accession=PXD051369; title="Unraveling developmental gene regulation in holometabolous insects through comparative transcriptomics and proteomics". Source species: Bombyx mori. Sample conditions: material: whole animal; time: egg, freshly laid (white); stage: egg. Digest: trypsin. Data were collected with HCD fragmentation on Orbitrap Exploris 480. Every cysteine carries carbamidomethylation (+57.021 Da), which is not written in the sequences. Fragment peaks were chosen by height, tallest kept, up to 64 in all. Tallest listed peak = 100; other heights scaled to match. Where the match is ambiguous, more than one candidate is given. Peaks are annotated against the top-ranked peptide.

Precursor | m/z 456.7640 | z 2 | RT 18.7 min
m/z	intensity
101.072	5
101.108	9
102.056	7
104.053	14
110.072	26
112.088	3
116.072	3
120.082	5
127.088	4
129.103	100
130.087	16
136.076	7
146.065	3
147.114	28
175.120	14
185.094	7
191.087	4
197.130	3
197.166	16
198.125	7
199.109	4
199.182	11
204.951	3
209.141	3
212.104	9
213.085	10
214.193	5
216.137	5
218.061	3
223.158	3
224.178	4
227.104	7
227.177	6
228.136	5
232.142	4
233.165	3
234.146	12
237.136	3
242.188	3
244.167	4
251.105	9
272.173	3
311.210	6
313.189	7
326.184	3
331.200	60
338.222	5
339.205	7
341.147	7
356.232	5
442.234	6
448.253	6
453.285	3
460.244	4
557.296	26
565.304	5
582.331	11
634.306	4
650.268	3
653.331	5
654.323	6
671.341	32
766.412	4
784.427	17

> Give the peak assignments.
101.11 a1, 102.06 imm(E), 129.10 y1-H2O, 130.09 y1-NH3, 147.11 y1, 185.09 internal PS, 199.11 internal PE-CO, 212.10 internal NP, 214.19 a2, 216.14 y2-H2O, 224.18 b2-H2O, 227.10 internal PE, 228.14 internal IN, 234.15 y2, 242.19 b2, 313.19 y3-H2O, 331.20 y3, 338.22 b3-H2O, 339.21 b3-NH3, 341.15 internal NPE, 356.23 b3, 442.23 y4-H2O, 448.25 precursor-NH3^2, 453.29 b4, 460.24 y4, 557.30 y5, 565.30 b5-NH3, 582.33 b5, 653.33 y6-H2O, 671.34 y6, 766.41 b7, 784.43 y7

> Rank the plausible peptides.
* KINPEPSK (99%)

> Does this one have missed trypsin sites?
Number missed: 1, directly after K1.

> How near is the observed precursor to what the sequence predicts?
Calculated m/z: 456.7611; error: +6.4 ppm.

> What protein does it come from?
Nuclear migration protein nudC (692957, Q2F5N8), residues 263 to 270.

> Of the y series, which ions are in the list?
y1, y2, y3, y4, y5, y6 and y7.